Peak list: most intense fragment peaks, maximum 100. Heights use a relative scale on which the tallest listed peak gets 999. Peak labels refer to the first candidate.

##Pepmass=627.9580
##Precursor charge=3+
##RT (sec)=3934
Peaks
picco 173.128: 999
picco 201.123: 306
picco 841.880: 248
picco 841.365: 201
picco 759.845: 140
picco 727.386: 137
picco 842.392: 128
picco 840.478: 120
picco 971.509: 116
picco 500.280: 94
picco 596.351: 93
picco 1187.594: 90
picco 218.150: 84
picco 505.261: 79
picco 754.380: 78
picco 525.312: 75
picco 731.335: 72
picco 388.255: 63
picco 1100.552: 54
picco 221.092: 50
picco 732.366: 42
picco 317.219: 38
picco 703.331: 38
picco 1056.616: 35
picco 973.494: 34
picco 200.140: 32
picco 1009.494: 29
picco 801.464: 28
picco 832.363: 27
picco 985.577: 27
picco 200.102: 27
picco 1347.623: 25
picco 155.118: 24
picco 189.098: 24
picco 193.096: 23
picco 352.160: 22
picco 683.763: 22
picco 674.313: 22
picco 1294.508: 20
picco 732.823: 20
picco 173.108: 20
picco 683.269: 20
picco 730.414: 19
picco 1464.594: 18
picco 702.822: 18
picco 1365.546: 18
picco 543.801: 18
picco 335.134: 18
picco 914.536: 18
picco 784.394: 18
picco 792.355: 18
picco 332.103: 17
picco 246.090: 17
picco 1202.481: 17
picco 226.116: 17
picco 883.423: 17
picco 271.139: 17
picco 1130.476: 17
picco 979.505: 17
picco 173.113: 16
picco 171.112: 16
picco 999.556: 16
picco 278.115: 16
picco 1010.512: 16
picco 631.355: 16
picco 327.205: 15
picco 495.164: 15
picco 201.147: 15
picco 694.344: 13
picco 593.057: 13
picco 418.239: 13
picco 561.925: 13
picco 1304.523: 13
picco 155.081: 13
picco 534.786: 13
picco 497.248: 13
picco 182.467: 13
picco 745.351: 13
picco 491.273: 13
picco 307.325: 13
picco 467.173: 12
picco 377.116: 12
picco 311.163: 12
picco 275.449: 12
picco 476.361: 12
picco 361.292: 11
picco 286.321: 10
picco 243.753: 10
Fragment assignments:
171.112 → int. AV
173.128 → a2
193.096 → int. YG-28
200.140 → y2-18
201.123 → b2
218.150 → y2
221.092 → int. YG
278.115 → int. YGG
317.219 → y3
332.103 → int. GGGC(+57.02)
335.134 → int. YGGG
388.255 → y4
525.312 → y5
596.351 → y6
674.313 → y12(2+)
702.822 → y13(2+)
727.386 → y7
731.335 → y14(2+)
759.845 → y15(2+)
832.363 → y16-18(2+)
840.478 → y8
841.365 → y16(2+)
971.509 → y9
1100.552 → y10
1187.594 → y11
1347.623 → y12
Peptide candidates:
- TVYGGGC(+57.02)SEMLMAHAVAK 0.99
Modified residues: carbamidomethylation on C7
Elemental formula: C79H128N22O25S3
Theoretical neutral mass: 1880.8583 Da
Bonds covered: 15 of 17
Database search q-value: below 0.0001
Protein: T-complex protein 1 subunit beta (Cct2, G3HZ42)
Residues: 406-423
Residues whose order the peaks leave open: T1-V2, A17-K18
Likely co-fragmented peptide: AQAALAVNISAAR, charge 2, m/z 628.36; its peaks: b2 200.102, b3 271.139, y6 631.355, y7 730.414, y9 914.536, y10 985.577, y11 1056.616

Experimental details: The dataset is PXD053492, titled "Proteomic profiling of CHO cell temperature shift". The material is from Cricetulus griseus. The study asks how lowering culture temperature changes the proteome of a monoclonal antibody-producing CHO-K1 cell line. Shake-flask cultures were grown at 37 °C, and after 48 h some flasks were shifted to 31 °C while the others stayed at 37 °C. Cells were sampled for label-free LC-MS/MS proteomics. Sample details: strain: CHO-K1 (monoclonal antibody producing); material: cells; medium: SFM-II; treatment: temperature shift to 31 °C. The peptides result from digestion with trypsin. Tandem mass spectra were obtained on Orbitrap Eclipse by means of HCD fragmentation.